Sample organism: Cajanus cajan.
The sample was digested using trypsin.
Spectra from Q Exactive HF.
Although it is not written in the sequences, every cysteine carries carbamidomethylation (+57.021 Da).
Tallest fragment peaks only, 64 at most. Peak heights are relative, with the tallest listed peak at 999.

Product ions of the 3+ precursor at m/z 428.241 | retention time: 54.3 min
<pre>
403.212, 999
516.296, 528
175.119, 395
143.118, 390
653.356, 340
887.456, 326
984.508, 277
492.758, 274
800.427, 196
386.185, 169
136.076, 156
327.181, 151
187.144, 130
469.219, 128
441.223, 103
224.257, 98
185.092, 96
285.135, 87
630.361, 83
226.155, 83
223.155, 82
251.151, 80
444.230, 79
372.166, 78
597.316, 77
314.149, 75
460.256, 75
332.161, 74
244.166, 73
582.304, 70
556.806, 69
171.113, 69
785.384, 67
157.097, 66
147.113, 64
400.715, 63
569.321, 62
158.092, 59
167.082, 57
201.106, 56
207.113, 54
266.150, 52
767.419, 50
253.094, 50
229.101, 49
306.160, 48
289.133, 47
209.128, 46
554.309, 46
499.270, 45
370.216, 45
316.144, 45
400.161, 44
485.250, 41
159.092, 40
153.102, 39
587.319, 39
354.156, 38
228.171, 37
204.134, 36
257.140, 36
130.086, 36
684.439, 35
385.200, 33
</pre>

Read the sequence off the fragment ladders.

Given a precursor m/z of 428.241 and a charge of 3+, the neutral mass equals 1281.701 Da.

Take water plus a proton (19.018) as the start and read the y series from the C-terminus:
y1 175.119: +156.101 = R
y2 306.160: +131.041 = M
y3 403.212: +97.052 = P
y4 516.296: +113.084 = L/I
y5 653.356: +137.060 = H
y6 800.427: +147.071 = F
y7 887.456: +87.029 = S
y8 984.508: +97.052 = P
Subtracting the last y ion from MH+: 298.20 = a gap that this step does not resolve

b series, reading in from the N-terminus, initial value a proton (1.007):
b2 171.113: +170.106 = a gap that fits A + V, or G + L/I (order open)
b ion 630.361: +459.248 = a gap that this step does not resolve
b ion 767.419: +137.058 = H

b 171.113 plus y 984.508 differs from the neutral mass plus two protons by 128.09 = K

These steps get as far as [170.106 Da]KPSFHLPMR, leaving the gaps open. Leu and Ile weigh the same, so both are written L.

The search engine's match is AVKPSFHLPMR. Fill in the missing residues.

The gap of 170.106 is AV, calculated 170.106.
Calculated mass 1281.702 Da; observed 1281.701 Da.

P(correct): 99%
Fragment matches: 175.119 (y1); 306.160 (y2); 403.212 (y3); 516.296 (y4); 653.356 (y5); 327.181 (y5++); 800.427 (y6); 400.715 (y6++); 887.456 (y7); 444.230 (y7++); 984.508 (y8); 492.758 (y8++); 556.806 (y9++); 171.113 (b2); 630.361 (b6); 767.419 (b7); 158.092 (y1-NH3); 289.133 (y2-NH3); 385.200 (y3-H2O); 386.185 (y3-NH3); 499.270 (y4-NH3); 153.102 (b2-H2O); 143.118 (a2); 157.097 (int PS-CO); 167.082 (int PS-H2O); 185.092 (int PS); 201.106 (int PM-CO); 223.155 (int HL-CO); 226.155 (int KP); 228.171 (int VK); 229.101 (int PM); 251.151 (int HL); 257.140 (int FH-CO); 285.135 (int FH); 314.149 (int PSF-H2O); 332.161 (int PSF); 354.156 (int SFH-H2O); 372.166 (int SFH); 460.256 (int KPSF); 469.219 (int PSFH); 485.250 (int SFHL); 582.304 (int PSFHL)